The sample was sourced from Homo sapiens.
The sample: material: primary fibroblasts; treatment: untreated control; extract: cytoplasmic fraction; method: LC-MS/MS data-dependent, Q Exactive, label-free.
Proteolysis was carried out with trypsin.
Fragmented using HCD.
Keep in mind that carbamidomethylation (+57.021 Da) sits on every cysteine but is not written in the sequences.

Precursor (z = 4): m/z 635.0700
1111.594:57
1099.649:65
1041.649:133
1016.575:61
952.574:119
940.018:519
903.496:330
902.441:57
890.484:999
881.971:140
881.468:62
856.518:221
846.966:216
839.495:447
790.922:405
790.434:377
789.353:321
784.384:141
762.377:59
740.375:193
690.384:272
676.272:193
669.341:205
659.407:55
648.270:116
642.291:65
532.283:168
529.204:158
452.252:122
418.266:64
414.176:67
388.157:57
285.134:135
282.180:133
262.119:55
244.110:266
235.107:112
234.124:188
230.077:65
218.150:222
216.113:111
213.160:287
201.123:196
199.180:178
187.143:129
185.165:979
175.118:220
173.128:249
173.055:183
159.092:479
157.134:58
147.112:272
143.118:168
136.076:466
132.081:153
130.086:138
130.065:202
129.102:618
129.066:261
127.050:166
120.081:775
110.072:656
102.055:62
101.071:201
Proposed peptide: AGDGDGWVSLAELRAWIAHTQQR, high
Modified residues: none | Calculated mass: 2536.2571 Da | Share of listed intensity explained: 34% | Bonds covered: 10 of 22 | Protein: Reticulocalbin-3 (RCN3, Q96D15) | Protein positions: 90-112 | Protein's organism: Homo sapiens | Stretches of unproven order: A1-G2, D3-W7, A11-E12, L13-I17, T20-Q22
Ions assigned: [(101.071, "a2"), (102.055, "E immonium"), (110.072, "H immonium"), (129.066, "b2"), (159.092, "W immonium"), (175.118, "y1"), (230.077, "internal-GDG"), (532.283, "y4"), (669.341, "y5"), (690.384, "y11²⁺"), (740.375, "y6"), (790.434, "y13²⁺"), (846.966, "y14²⁺"), (881.468, "y15-H2O²⁺"), (881.971, "y15-NH3²⁺"), (890.484, "y15²⁺"), (940.018, "y16²⁺")]